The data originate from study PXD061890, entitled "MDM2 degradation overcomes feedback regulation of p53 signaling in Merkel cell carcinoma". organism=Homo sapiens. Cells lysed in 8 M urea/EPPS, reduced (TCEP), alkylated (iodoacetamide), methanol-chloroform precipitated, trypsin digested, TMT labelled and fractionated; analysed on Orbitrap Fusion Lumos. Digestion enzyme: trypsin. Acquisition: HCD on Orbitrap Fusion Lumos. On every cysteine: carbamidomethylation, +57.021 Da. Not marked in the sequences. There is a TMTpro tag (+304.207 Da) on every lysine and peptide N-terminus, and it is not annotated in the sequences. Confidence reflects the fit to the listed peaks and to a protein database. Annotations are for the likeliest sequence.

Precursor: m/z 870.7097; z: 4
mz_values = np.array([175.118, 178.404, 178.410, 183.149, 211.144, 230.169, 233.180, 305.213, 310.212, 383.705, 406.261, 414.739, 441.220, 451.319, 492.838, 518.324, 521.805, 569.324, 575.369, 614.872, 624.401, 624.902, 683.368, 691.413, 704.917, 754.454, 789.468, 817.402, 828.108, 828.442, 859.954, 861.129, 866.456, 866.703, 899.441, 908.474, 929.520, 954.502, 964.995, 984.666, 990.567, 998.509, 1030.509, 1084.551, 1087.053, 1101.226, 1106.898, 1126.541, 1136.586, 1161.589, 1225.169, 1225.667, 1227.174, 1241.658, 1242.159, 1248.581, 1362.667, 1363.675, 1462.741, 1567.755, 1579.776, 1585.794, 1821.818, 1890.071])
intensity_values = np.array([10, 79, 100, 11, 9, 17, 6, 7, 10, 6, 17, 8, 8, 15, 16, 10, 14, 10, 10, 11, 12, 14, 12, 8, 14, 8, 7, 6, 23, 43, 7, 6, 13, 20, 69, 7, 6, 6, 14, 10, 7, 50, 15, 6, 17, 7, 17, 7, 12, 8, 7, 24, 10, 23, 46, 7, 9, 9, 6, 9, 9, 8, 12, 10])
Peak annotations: 451.319 y1 +K, 984.666 y3 +TK, 492.838 y3 2+, 614.872 y5 2+ +ED, 964.995 y11 2+, 1030.509 y12 2+ +M, 1087.053 y13 2+ +L, 1136.586 y14 2+ +V, 1241.658 y16 2+ +PL, 828.108 y16 3+, 861.129 y17 3+ +V, 406.261 b1 +T, 569.324 b2 +Y, 683.368 b3 +N, 899.441 b5 +TD, 998.509 b6 +V, 866.456 precursor-NH3 4+, 310.212 internal VPL, 305.213 whole tag, 828.442 y16 3+ isotope, 866.703 precursor-NH3 4+ isotope, 1242.159 y16 2+ isotope
Call: TYNTDVPLVLMNSFNTDEDTKK, carrying a sodium ion in place of a proton (+21.982 Da) at an undetermined site [highly likely, 90%]
Source protein: UTP--glucose-1-phosphate uridylyltransferase (UGP2, Q16851)
Precursor neutral mass: 3478.810 Da